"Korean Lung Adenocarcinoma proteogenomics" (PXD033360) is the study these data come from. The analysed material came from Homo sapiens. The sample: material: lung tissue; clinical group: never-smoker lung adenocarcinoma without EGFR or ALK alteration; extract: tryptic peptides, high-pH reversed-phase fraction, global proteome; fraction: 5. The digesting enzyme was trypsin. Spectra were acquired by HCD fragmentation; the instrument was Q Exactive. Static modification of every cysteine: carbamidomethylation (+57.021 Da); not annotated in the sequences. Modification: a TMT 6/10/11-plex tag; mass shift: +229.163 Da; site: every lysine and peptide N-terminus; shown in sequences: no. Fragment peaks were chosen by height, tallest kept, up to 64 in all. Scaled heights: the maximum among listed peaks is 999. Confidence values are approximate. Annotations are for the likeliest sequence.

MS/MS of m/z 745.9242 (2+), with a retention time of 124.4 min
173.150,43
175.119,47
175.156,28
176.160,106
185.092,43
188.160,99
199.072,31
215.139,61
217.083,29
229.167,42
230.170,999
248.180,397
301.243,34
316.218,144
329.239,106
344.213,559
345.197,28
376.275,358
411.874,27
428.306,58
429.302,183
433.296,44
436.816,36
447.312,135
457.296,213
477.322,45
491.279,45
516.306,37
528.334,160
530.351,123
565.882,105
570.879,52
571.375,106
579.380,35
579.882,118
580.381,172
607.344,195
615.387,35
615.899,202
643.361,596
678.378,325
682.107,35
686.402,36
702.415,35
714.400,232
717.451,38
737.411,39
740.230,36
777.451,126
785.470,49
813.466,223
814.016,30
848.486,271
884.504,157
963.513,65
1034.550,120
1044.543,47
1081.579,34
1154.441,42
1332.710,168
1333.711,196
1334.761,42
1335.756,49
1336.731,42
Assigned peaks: 230.170 cleaved tag, 316.218 a1, 344.213 b1, 376.275 y1, 429.302 a2, 447.312 y2, 457.296 b2, 528.334 b3, 607.344 y3, 643.361 b4, 678.378 y4, 686.402 a5, 714.400 b5, 737.411 parent-NH3++, 777.451 y5, 785.470 a6, 813.466 b6, 848.486 y6, 884.504 b7, 963.513 y7, 1034.550 y8, 1044.543 b8
First choice: NIADAVACAK
Confidence in the match: almost certain, 99%
Mods: only the fixed ones; Calculated monoisotopic mass: 1489.8328 Da; Bonds covered: 9 of 9; Protein match: Lysozyme C (LYZ, P61626); Location: 106-115